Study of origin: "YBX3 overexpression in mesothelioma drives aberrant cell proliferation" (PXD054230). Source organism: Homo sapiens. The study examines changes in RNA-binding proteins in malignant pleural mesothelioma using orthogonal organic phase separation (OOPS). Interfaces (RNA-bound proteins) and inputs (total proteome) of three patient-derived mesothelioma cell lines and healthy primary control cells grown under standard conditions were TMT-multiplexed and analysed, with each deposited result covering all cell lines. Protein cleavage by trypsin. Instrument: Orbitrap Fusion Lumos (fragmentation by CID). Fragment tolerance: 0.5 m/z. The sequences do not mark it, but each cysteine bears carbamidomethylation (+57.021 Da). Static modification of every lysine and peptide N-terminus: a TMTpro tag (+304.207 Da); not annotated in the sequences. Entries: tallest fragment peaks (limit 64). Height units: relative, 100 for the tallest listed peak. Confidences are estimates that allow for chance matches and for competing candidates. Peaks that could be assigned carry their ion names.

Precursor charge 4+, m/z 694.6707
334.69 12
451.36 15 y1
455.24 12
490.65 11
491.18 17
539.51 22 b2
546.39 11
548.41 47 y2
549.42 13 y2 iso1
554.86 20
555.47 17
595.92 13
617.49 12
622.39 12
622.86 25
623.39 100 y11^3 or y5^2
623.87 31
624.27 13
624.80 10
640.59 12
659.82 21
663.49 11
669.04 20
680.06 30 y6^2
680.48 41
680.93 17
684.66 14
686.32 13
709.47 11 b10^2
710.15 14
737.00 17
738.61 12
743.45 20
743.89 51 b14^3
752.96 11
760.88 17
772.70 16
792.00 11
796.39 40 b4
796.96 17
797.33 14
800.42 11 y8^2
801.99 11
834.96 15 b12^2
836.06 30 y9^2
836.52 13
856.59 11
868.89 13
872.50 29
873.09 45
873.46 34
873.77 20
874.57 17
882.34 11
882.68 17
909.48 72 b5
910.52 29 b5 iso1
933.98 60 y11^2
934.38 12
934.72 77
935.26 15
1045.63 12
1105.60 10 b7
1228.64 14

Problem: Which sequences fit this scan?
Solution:
- YAEQLPVAQIIHQKPK (99%)